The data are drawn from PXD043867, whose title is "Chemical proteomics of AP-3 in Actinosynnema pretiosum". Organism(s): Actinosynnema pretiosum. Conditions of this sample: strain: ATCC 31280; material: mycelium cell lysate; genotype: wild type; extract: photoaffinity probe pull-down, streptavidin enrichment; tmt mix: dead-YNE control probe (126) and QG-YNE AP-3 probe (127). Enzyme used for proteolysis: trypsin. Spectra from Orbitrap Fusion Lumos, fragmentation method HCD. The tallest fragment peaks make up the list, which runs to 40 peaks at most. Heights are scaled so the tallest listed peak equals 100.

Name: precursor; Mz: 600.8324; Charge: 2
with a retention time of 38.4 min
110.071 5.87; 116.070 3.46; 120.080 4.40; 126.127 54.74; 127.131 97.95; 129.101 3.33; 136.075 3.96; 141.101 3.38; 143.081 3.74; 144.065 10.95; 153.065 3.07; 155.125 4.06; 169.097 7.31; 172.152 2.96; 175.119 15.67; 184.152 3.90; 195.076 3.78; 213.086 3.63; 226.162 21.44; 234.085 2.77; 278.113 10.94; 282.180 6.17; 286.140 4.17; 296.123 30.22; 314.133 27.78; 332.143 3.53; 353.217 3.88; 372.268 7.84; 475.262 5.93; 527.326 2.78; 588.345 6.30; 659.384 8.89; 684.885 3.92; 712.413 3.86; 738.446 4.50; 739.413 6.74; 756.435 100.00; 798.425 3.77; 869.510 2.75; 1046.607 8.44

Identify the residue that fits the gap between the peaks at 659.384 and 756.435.
Measured gap 97.051 versus residue mass 97.053: a match to proline (P).

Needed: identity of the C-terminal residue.
Arginine, R.

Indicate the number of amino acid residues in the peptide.
Length: 11 residues.

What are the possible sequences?
  [Acetyl]-TSTIPALAQTR (0.99)

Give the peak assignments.
756.44 [y(7)], 314.13 [b(3)-H2O], 175.12 [y(1)], 144.07 [b(1)], 659.38 [y(6)], 739.41 [y(7)-NH3], 588.35 [y(5)], 282.18 [int. IPA], 475.26 [y(4)], 353.22 [int. PALA], 213.09 [b(2)-H2O], 332.14 [b(3)], 116.07 [a(1)], 869.51 [y(8)]

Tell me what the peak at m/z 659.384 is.
The peak at m/z 659.384 is assigned to y(6), which represents the last 6 residues (ALAQTR), charge 1+.

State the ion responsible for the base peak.
The annotation at m/z 756.435 is y(7), which stands for the last 7 residues (PALAQTR), charge 1+.